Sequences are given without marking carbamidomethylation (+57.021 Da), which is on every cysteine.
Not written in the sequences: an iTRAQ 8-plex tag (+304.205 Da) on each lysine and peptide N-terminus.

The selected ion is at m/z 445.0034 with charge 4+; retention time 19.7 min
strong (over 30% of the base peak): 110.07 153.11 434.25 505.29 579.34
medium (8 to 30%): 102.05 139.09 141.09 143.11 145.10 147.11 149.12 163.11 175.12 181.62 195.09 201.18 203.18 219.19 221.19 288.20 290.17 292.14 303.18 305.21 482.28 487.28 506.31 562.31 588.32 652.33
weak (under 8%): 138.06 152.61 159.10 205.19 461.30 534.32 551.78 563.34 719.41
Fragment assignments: 175.12 (y1 +R) | 288.20 (y2 +L) | 482.28 (y4 +GH) | 579.34 (y5 +P) | 290.17 (y5^2) | 563.34 (y7^2 +NK) | 434.25 (b1 +E) | 505.29 (b2 +A) | 652.33 (b3 +M[Oxidation]) | 562.31 (y5-17) | 487.28 (b2-18) | 195.09 (internal-GH) | 292.14 (internal-PGH) | 102.05 (immonium E) | 110.07 (immonium H)
Call: EAM[Oxidation]NKPGHLR
Estimated confidence: very high
Modified residues: oxidation on M3; Monoisotopic mass: 1775.9926 Da; Error: -4.6 ppm; Bonds covered: 7 of 9; Observed mass: 1775.984 Da

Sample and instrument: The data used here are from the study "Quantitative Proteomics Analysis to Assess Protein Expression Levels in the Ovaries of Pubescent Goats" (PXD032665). Taxonomy: Capra hircus. Experimental condition: strain: Anhui white goat; material: ovary; itraq mix: prepubertal and pubertal ovaries. Digestion of the proteins employed trypsin. Measurements were performed with Q Exactive HF as the instrument.